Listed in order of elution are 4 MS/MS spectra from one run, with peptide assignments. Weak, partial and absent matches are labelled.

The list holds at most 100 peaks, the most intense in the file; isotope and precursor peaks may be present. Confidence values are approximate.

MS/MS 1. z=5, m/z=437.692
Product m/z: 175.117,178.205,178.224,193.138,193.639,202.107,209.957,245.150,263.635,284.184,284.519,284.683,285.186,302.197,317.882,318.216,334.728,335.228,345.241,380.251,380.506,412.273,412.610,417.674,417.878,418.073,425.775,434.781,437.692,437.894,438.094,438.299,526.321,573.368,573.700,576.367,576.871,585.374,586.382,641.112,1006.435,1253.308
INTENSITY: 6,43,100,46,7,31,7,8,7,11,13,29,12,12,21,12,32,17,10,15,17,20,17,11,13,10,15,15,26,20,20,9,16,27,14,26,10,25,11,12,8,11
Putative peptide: unknown

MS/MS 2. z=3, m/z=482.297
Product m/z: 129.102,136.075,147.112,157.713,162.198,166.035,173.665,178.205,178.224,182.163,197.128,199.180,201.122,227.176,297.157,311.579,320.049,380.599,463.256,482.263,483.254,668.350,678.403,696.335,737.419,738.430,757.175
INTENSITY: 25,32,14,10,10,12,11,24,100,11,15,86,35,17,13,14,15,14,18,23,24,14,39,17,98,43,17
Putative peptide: no reliable match

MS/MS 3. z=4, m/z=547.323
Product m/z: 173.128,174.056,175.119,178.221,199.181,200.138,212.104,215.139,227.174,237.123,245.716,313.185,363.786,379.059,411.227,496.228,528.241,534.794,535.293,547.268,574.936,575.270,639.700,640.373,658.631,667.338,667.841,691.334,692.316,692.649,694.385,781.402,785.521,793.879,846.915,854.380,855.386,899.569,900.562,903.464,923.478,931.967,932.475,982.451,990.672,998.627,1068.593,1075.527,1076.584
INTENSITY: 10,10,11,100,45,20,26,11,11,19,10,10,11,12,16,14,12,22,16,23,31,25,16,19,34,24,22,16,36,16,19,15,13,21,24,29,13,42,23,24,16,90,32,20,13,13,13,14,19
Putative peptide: unknown

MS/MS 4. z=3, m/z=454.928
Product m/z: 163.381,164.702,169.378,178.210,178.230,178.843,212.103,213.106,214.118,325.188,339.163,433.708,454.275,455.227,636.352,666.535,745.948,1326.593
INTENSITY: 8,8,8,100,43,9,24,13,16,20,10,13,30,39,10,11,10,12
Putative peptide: no confident match

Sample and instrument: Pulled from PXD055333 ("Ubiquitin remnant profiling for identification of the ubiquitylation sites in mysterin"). The sample derives from Homo sapiens. The study maps ubiquitylation sites in the ubiquitin ligase mysterin by ubiquitin remnant (K-ε-GG) profiling. HEK293T cells transiently expressed FLAG-tagged wild-type mysterin or its RING finger, RZ finger, ATPase, or combined mutants, or an empty mock control, each in duplicate. Recorded for this sample: strain: HEK293T; material: cells; extract: K-ε-GG ubiquitin remnant peptide enrichment. Enzymatic digestion was performed using trypsin. Which instrument and fragmentation? Orbitrap Fusion Lumos and HCD.